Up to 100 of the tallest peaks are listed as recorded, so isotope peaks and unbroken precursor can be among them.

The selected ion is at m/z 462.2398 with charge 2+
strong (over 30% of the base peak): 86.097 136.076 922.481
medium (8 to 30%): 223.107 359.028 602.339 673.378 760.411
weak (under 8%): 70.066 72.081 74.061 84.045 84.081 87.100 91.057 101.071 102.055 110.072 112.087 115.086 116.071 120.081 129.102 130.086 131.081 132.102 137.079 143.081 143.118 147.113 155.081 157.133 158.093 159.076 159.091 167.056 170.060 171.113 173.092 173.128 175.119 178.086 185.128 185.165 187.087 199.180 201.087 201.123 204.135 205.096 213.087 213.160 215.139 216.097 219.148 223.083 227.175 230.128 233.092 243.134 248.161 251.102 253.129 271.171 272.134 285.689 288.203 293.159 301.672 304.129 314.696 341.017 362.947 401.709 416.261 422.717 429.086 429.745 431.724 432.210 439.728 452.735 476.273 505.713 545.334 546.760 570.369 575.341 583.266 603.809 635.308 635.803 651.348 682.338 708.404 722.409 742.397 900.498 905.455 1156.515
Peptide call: YSAWQIR (0.99)
Peaks accounted for:
136.08  Y immonium
86.10  L/I immonium
673.38  y5
223.11  a2
760.41  y6
602.34  y4
233.09  b2-H2O
416.26  y3
251.10  b2
175.12  y1
159.09  W immonium
304.13  b3-H2O
288.20  y2
137.08  Y immonium isotope
112.09  R-NH3 immonium
159.08  SA internal
87.10  L/I immonium isotope
742.40  y6-H2O
84.05  Q-NH3 immonium
293.16  y4-NH3++
101.07  Q immonium
131.08  SA-CO internal
301.67  y4++
158.09  y1-NH3

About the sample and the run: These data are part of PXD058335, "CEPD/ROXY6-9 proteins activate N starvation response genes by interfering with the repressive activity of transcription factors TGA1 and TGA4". Organism: Arabidopsis thaliana. The sample: strain: Col-0; material: root; treatment: biotin 150 µM, 1 h; extract: streptavidin pull-down of biotinylated proteins. The proteins had been digested by trypsin. The spectra were recorded on Q Exactive HF. Processing: isotope clusters collapsed and converted to charge 1; other peaks left as measured.